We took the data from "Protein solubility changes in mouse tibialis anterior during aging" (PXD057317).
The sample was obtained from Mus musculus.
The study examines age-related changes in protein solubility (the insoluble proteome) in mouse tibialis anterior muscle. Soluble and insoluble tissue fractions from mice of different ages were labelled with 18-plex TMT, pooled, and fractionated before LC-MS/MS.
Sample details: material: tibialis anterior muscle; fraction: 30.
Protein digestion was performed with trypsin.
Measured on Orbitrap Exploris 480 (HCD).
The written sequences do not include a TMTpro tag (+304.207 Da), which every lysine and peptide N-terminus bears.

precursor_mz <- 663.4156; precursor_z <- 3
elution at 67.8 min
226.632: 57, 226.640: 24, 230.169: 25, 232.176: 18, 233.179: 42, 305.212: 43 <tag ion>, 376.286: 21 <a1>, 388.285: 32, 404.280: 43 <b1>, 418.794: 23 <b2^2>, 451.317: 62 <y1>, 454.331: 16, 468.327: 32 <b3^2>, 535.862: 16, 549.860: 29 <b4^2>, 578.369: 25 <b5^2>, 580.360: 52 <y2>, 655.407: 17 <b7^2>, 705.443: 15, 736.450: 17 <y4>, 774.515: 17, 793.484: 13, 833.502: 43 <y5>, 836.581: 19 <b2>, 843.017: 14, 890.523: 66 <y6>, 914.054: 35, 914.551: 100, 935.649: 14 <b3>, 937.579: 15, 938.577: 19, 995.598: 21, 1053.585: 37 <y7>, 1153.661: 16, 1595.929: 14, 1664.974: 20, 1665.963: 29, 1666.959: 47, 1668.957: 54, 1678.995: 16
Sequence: VKVYGPGVEK, probability 99%
Mods: only the fixed ones
Explained intensity: 45%
From protein: Filamin-C (Flnc, Q8VHX6)
Residues: 768-777
Organism: Mus musculus
Observed mass: 1987.225 Da
Residues the ladder does not order: none